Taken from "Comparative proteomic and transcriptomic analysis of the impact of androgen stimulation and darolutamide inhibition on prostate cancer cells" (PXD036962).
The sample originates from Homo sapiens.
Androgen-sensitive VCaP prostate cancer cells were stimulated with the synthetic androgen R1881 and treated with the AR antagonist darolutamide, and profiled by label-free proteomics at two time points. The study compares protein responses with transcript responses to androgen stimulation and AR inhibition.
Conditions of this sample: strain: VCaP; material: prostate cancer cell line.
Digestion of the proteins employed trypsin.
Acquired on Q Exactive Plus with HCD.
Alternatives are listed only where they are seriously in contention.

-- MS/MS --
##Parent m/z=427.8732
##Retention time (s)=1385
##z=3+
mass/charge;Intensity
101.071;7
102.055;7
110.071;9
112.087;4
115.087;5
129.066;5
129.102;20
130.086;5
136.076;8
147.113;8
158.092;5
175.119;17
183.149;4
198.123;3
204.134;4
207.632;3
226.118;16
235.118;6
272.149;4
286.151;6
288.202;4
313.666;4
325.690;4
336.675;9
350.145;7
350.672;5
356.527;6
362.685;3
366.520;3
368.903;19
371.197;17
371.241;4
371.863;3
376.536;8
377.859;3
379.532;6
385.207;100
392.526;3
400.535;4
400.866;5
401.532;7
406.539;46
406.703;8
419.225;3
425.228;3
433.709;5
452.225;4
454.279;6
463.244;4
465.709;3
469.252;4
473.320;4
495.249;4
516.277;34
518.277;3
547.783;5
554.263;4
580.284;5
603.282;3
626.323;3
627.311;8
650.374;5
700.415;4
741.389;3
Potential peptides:
1. RREEEM[+15.9949]M[+15.9949]IR - 90%
Modified residues: oxidation on M6 and oxidation on M7; Formula: C49H88N18O18S2; Calculated mass: 1280.5965 Da; Intensity explained: 20%; Protein match: Splicing factor, proline- and glutamine-rich (SFPQ, P23246); Protein's organism: Homo sapiens; Order not fixed by the main ion series: R1-E4
Ion assignments: immonium E 102.06; immonium R-NH3 112.09; y1-NH3 158.09; y1 175.12; b4^2+ 286.15; y2 288.20; b5^2+ 350.67; y3-CH4SO 371.24; p-CH4SO^3+ 406.54; b3-NH3 425.23; y4-CH4SO 518.28; b4-NH3 554.26